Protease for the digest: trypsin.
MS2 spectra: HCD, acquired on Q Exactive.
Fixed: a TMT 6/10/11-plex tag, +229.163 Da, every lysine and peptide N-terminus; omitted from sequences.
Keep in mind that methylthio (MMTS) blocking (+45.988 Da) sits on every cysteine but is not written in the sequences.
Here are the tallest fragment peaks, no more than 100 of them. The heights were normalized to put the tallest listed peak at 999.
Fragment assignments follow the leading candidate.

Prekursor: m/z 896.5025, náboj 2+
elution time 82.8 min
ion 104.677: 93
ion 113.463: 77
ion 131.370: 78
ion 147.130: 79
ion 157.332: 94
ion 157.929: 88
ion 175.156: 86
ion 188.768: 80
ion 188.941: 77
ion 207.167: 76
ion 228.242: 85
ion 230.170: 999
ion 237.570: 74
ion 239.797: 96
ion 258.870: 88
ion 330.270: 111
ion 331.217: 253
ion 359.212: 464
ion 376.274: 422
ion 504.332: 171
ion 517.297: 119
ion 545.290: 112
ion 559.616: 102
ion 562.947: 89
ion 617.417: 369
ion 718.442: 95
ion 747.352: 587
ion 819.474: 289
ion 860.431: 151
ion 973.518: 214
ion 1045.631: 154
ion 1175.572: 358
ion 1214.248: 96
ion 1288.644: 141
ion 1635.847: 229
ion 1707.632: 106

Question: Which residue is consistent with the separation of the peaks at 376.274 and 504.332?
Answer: That is a gap of 128.058, so it matches glutamine (Q) (residue mass 128.059).

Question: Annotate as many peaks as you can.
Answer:
- 376.27: y1
- 504.33: y2
- 617.42: y3
- 819.47: y5
- 1045.63: y7
- 359.21: b1
- 545.29: b2
- 747.35: b4
- 860.43: b5
- 973.52: b6
- 1175.57: b8
- 1288.64: b9
- 331.22: a1
- 517.30: a2
- 230.17: intact tag

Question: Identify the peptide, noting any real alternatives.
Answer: EWSDLLSDLQK
Chance of being right: 0.99

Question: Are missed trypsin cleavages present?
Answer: Missed sites: 0.

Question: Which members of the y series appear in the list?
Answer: y1, y2, y3, y5 and y7.

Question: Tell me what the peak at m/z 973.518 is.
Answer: What appears at m/z 973.518 is b6, namely the first 6 residues (EWSDLL), charge 1+.

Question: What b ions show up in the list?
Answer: b1, b2, b4, b5, b6, b8 and b9.